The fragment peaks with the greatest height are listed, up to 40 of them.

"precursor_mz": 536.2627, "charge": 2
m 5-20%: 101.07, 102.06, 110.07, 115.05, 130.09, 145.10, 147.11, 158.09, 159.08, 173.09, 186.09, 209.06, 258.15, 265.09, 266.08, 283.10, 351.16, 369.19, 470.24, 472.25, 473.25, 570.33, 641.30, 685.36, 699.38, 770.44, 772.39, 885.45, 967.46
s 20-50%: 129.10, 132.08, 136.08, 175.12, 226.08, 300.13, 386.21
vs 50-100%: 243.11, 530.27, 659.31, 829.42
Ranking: {"NQGIEGSPGGR": "99%"}
Mods: none | Molecular formula: C42H70N16O17 | Monoisotopic mass: 1070.5105 Da | Error: +0.3 ppm | Explained intensity: 67% | Bond coverage: 7 of 10 | Observed mass: 1070.511 Da
Peak labels:
y1 +R: 175.12
y4 +PGG: 386.21
y5 +S: 473.25
y6 +G: 530.27
y7 +E: 659.31
y8 +I: 772.39
y9 +G: 829.42
b2 +NQ: 243.11
b3 +G: 300.13
y1-NH3: 158.09
y4-NH3: 369.19
y7-H2O: 641.30
y10-H2O 2+: 470.24
b2-NH3: 226.08
b3-NH3: 283.10
int(GG): 115.05
int(QG): 186.09
Q immonium: 101.07
E immonium: 102.06

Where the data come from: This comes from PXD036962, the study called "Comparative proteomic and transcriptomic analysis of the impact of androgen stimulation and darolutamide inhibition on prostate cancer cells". The material is from Homo sapiens. Recorded for this sample: strain: VCaP; material: prostate cancer cell line. Enzyme: trypsin. The spectra come from Q Exactive Plus, and fragmentation was by HCD.